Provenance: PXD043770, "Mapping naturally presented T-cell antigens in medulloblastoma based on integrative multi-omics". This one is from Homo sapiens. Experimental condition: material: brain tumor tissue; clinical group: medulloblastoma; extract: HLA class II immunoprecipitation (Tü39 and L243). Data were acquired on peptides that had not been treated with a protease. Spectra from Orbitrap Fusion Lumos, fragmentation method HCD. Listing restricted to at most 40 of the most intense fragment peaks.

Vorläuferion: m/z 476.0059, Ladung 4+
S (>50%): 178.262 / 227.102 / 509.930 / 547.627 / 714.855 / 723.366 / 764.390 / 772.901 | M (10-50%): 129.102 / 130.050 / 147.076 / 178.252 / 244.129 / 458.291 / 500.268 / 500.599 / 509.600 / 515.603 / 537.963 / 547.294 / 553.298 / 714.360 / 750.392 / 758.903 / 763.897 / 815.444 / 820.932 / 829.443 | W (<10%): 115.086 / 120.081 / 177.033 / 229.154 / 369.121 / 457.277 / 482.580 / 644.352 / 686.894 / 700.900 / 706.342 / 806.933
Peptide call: QEHTYRVVRFEVIPQ
Reliability: very likely, 90%
Mods: none
Formula: C86H133N25O24
Precursor mass error: -0.5 ppm
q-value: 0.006
Measured neutral mass: 1899.994 Da
Residues whose order the peaks leave open: Q1-E11
Annotation:
- 147.08: y1
- 244.13: y2
- 723.37: b11++
- 482.58: b11+++
- 772.90: b12++
- 515.60: b12+++
- 829.44: b13++
- 553.30: b13+++
- 130.05: y1-NH3
- 227.10: y2-NH3
- 714.36: b11-H2O++
- 714.86: b11-NH3++
- 763.90: b12-H2O++
- 764.39: b12-NH3++
- 820.93: b13-NH3++
- 120.08: F immonium